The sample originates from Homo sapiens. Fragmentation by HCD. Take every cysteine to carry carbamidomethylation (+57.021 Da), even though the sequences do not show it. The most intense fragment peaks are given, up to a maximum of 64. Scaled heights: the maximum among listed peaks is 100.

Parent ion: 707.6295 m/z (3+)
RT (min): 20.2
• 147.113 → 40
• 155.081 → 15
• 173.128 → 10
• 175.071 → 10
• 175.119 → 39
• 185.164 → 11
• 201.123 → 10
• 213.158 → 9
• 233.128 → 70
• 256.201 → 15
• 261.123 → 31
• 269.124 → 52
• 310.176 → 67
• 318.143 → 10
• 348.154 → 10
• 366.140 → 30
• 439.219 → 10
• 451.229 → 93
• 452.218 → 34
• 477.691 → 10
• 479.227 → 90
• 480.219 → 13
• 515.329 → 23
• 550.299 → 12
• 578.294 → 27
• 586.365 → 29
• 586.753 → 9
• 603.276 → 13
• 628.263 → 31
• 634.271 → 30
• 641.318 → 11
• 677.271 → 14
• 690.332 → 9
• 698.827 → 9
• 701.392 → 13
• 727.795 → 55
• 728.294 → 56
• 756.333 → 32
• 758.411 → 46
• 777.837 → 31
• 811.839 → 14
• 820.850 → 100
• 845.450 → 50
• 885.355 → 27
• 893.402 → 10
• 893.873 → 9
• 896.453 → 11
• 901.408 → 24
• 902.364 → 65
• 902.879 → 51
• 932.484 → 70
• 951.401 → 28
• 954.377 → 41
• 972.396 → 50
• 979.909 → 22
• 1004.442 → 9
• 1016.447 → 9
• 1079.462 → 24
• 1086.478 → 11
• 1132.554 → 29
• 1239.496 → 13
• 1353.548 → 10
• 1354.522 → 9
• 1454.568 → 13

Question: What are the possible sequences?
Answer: YGPYSVTNCGEHDTTEYK - 90%

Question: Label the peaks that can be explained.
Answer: y14²⁺ (820.850); y2 (310.176); y12²⁺ iso1 (728.294); y12²⁺ (727.795); y1 (147.113); y6 (756.333); y16³⁺ (634.271); y9 (1079.462); y14-H2O²⁺ (811.839); y11²⁺ (677.271); y12 (1454.568); y10 (1239.496); y5 (641.318); b3 (318.143); y11 (1353.548); y3 (439.219); internal PYS (348.154); y7 (893.402); y15-NH3²⁺ (893.873); y8-H2O (1004.442)